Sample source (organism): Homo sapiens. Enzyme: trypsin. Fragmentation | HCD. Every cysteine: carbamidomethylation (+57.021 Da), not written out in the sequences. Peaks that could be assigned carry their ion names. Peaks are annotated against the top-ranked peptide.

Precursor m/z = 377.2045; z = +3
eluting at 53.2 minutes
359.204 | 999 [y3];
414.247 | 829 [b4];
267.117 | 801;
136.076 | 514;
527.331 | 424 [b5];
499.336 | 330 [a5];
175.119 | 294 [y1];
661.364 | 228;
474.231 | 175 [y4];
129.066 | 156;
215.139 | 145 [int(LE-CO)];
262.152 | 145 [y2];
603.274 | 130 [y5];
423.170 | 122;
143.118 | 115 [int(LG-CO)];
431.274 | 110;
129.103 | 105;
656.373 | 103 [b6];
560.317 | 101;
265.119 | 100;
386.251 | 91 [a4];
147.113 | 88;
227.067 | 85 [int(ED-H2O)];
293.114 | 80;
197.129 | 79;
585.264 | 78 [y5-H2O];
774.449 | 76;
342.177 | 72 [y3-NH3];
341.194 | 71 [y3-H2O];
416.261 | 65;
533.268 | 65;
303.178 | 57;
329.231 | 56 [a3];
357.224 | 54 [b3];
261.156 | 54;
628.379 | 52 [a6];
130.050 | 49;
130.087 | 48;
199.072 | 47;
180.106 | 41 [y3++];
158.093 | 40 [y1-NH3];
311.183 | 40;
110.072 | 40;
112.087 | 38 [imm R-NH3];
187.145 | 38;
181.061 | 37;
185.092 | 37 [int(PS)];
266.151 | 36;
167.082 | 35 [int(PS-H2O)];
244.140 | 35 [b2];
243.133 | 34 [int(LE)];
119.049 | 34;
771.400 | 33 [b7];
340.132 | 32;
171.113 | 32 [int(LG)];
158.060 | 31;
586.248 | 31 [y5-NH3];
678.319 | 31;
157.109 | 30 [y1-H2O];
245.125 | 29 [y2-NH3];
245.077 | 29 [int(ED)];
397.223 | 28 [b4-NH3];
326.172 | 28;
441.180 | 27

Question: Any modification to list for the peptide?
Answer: Nope.

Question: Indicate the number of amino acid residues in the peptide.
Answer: It has 10 residues.

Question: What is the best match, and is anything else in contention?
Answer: RSLGLEDPSR, 0.99

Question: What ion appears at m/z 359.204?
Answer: m/z 359.204 = y3; the last 3 residues (PSR), charge 1+.

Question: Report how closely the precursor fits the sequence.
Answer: Error in ppm: +2.6 (calculated m/z 377.2035).

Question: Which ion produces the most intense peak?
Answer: Ion: y3. m/z: 359.204. Corresponds to the last 3 residues (PSR), charge 1+.

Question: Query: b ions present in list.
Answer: b2, b3, b4, b5, b6 and b7.